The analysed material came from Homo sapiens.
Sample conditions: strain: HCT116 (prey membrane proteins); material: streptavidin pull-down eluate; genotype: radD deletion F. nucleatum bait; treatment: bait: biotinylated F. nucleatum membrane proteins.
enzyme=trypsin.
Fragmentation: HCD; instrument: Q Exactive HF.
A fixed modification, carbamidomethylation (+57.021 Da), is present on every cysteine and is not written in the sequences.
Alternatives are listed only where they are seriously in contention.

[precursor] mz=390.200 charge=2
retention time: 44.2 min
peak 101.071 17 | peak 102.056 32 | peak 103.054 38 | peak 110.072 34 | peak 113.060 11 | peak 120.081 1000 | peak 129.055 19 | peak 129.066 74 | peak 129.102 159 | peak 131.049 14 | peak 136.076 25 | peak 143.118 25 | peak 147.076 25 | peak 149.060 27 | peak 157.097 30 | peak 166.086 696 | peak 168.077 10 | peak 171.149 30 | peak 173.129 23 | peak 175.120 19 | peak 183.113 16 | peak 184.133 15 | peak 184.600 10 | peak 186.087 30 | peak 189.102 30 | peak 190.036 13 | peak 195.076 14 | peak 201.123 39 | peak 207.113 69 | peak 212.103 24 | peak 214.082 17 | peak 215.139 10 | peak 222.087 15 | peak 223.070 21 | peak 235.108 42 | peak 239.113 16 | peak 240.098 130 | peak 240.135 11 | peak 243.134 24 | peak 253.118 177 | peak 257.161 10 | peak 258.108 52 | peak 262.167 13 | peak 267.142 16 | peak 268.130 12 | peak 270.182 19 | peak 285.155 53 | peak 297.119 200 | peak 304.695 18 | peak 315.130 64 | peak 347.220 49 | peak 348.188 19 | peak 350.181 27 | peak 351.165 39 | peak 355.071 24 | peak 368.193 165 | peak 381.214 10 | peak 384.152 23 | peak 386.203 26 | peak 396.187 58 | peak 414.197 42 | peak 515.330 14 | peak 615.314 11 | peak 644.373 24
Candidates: {"EQGVLSF": "95%"}
Calculated monoisotopic mass: 778.3861 Da | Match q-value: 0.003 | Neutral mass: 778.385 Da | Termini: one end was not made by the enzyme | Order not fixed by the main ion series: E1-Q2
Annotated peaks:
mz,ion
166.09,y1
253.12,y2
258.11,b2
315.13,b3
414.20,b4
235.11,y2-18
348.19,y3-18
240.10,b2-18
297.12,b3-18
396.19,b4-18
102.06,a1
386.20,a4
129.10,int GV-28
157.10,int GV
173.13,int LS-28
183.11,int LS-18
186.09,int QG
201.12,int LS
270.18,int GVL
285.16,int QGV
101.07,imm. Q
120.08,imm. F